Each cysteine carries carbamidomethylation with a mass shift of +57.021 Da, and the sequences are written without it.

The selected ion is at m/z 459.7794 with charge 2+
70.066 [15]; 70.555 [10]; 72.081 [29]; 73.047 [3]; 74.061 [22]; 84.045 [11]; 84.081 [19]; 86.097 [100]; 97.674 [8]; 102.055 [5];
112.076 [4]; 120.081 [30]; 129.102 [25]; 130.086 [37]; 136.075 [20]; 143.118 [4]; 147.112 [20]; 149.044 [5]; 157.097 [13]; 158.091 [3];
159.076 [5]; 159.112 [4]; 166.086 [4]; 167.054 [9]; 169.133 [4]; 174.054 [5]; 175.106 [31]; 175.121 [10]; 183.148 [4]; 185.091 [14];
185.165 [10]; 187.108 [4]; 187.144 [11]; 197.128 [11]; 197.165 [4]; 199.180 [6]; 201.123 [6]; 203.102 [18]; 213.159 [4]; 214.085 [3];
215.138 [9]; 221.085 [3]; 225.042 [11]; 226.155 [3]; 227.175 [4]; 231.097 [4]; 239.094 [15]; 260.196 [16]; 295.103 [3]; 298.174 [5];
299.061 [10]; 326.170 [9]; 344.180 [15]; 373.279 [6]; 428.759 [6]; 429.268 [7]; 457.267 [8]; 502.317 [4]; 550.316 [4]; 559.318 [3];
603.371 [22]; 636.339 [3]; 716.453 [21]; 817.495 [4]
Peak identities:
147.11	y1
260.20	y2
373.28	y3
502.32	y4
603.37	y5
716.45	y6
817.50	y7
203.10	b2
129.10	y1-H2O
130.09	y1-NH3
185.09	b2-H2O
298.17	b3-H2O
74.06	a1
175.11	a2
187.14	int TL-CO
197.13	int TL-H2O
199.18	int IL-CO
215.14	int TL
227.18	int IL
231.10	int TE
326.17	int LTE-H2O
344.18	int LTE
457.27	int LTEI
84.05	imm E-H2O
84.08	imm K-NH3
86.10	imm L/I
102.06	imm E
Ranking:
1. TTLTEILK	99%
Molecular formula: C41H75N9O14 | Monoisotopic mass: 917.5433 Da | Intensity explained: 61% | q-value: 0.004 | Source protein: Alpha-1-antichymotrypsin (SERPINA3, P01011) | Residues: 94-101 | Termini: one end was not made by the enzyme

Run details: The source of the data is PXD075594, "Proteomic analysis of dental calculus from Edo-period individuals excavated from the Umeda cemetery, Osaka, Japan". Organism of origin: Homo sapiens. Experimental condition: material: dental calculus (archaeological). The enzyme used for digestion was trypsin. The instrument was Q Exactive Plus, and the fragmentation method was HCD.